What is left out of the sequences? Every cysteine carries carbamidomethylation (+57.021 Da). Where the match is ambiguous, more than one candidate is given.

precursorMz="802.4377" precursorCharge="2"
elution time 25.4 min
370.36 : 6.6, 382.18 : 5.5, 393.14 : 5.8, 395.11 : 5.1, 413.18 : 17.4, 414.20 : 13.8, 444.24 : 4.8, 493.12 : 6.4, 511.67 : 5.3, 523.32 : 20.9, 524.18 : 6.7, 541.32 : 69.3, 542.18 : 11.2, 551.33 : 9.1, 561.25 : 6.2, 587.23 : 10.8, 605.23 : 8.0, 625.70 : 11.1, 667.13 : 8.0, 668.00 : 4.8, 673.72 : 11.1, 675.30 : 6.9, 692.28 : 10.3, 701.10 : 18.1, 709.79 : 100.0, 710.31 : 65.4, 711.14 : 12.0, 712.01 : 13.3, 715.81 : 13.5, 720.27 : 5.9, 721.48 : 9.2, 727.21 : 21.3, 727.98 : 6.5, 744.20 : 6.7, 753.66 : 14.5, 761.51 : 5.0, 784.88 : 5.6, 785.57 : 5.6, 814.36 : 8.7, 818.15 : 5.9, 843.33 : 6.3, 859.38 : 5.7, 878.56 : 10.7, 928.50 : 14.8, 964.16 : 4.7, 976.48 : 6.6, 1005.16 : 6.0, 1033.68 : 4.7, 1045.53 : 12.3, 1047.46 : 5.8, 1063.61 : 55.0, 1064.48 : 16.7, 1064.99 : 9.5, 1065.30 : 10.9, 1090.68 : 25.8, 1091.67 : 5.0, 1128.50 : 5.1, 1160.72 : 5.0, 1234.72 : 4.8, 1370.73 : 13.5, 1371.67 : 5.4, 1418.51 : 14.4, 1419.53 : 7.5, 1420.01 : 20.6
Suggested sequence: GKPSGSYLSSVPPISK [very high]
Chemical formula: C72H118N18O23; Share of listed intensity explained: 47%; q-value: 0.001; Source protein: PRIT domain-containing protein (A0AAU7BBB6); Precursor neutral mass: 1602.861 Da; Order not fixed by the main ion series: G1-K2, P3-S4, G5-S6, Y7-L8, S10-V11, P13-I14, S15-K16
Peaks accounted for:
* 370.36 = b(4)
* 444.24 = y(4)
* 541.32 = y(5)
* 542.18 = y(5) 13C
* 701.10 = y(14)-H2O++
* 709.79 = y(14)++
* 727.21 = y(7)
* 814.36 = y(8)
* 859.38 = b(9)-H2O
* 1045.53 = b(11)-H2O
* 1063.61 = b(11)
* 1064.48 = b(11) 13C
* 1090.68 = y(10)
* 1091.67 = y(10) 13C
* 1234.72 = y(12)
* 1370.73 = b(14)
* 1371.67 = b(14) 13C
* 1418.51 = y(14)
* 1419.53 = y(14) 13C

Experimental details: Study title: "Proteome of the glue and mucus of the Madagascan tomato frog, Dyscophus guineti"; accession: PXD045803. The biological source of the sample is Dyscophus guineti. Conditions of this sample: time: adult. Protein digestion was performed with trypsin. Mass spectrometer used: Q Exactive. Fragments were measured at unit resolution, so match them within 0.5 m/z.